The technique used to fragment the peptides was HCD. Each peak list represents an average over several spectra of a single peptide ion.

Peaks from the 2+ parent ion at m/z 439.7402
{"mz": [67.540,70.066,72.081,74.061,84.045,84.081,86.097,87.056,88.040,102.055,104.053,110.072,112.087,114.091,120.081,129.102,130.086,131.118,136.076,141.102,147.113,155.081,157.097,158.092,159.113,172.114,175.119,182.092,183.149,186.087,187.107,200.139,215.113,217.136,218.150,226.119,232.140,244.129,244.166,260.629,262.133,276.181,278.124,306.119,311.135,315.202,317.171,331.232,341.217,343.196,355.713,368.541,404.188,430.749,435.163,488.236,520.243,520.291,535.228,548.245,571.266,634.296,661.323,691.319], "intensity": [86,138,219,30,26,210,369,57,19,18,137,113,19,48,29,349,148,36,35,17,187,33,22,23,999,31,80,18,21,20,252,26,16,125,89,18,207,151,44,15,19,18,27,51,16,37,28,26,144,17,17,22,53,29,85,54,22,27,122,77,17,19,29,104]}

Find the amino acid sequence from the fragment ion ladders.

Precursor m/z 439.7402 at 2+ works out to 877.466 Da neutral mass.

y series | from C-terminus | start H2O + H+ (19.018):
y1 147.113: +128.095 = K
y2 218.150: +71.037 = A
y3 331.232: +113.082 = L/I
Delta (MH+ - last y): 547.24 = a stretch that the mass alone does not identify

Beginning at a proton (1.007), read the b ions from the N-terminus:
b 306.119: +305.112 = a stretch that the mass alone does not identify
b 435.163: +129.044 = E
b 548.245: +113.082 = L/I
b 661.323: +113.078 = L/I
From the last b ion to the whole peptide (MH+ - H2O): 199.14 = perhaps A + K (order unknown)

What the steps support is (305.112 Da)ELLAK; they leave the rest open. Mass does not tell L from I, so L stands for either.

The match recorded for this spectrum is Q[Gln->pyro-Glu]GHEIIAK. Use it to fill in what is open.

305.112: Q[Gln->pyro-Glu]GH, 305.112 by calculation
Its calculated mass is 877.466 Da, and the precursor gives 877.466.

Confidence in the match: 99%
Fragment annotation: 84.045 = a1; 84.081 = immonium K-NH3; 86.097 = immonium L/I; 102.055 = immonium E; 110.072 = immonium H; 129.102 = y1-H2O; 130.086 = y1-NH3; 147.113 = y1; 200.139 = y2-H2O; 218.150 = y2; 278.124 = a3; 306.119 = b3; 331.232 = y3; 355.713 = y6(2+); 435.163 = b4; 520.243 = a5; 548.245 = b5; 661.323 = b6